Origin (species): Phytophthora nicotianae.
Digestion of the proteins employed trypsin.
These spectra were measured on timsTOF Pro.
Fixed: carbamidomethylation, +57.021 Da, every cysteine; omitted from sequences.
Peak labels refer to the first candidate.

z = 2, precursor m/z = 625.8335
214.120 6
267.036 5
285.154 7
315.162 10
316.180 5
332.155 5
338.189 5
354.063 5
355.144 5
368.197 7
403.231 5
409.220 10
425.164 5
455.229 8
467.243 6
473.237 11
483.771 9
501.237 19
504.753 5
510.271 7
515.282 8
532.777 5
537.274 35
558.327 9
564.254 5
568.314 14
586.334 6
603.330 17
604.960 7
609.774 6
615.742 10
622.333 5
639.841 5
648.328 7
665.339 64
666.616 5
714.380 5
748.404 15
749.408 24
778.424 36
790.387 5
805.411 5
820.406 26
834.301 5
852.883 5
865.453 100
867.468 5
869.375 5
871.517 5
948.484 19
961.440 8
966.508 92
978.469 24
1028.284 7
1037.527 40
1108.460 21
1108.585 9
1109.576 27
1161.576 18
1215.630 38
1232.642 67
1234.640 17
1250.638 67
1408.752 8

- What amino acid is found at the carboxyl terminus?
  Arginine (R).

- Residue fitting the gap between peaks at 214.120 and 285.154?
  Difference 71.034, in line with alanine (A) (residue mass 71.037).

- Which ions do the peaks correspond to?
  214.120 = b3; 285.154 = b4; 338.189 = y2; 368.197 = b5-18; 409.220 = y3; 455.229 = b6-18; 473.237 = b6; 510.271 = y9-18^2; 537.274 = y4; 568.314 = b7-18; 665.339 = y5; 714.380 = b8; 778.424 = y6; 865.453 = y7; 948.484 = y8-18; 966.508 = y8; 1037.527 = y9; 1108.585 = y10

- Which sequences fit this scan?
  AAAATSIQQAYR
Conf.: firm

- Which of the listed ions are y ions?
  y2, y3, y4, y5, y6, y7, y8, y9 and y10.

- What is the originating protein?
  Myosin motor domain-containing protein (L914_13242, W2MZ64), residues 1065 to 1076; the same sequence is also encoded elsewhere (other genes: 2).

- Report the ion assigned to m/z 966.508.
  At m/z 966.508: y8, corresponding to the last 8 residues (TSIQQAYR), charge 1+.